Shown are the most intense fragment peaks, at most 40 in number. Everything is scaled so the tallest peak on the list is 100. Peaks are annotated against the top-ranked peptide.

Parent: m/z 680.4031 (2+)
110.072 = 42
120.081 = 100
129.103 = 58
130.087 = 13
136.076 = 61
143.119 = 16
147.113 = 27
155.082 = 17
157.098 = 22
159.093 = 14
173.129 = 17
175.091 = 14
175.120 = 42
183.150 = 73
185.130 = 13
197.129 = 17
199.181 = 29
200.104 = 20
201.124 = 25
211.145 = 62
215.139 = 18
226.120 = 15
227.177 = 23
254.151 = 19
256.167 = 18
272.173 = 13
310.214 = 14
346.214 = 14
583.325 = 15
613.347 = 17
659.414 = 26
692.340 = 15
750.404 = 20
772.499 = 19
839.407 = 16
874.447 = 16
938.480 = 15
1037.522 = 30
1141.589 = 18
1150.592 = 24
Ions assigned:
ion	m/z
y1	147.113
y3	346.214
y6	659.414
y7	772.499
b2	157.098
b3	256.167
y1-NH3	130.087
a2	129.103
immonium F	120.081
Best match: VGVANFISLLAQK
Posterior probability: 99%
Precursor error: -0.4 ppm
Intensity explained: 28%
Bonds covered: 6 of 12
Residues the ladder does not order: V1-G2, A4-F6, S8-L10, A11-Q12

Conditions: The proteins were cleaved with trypsin. Frag. method: HCD.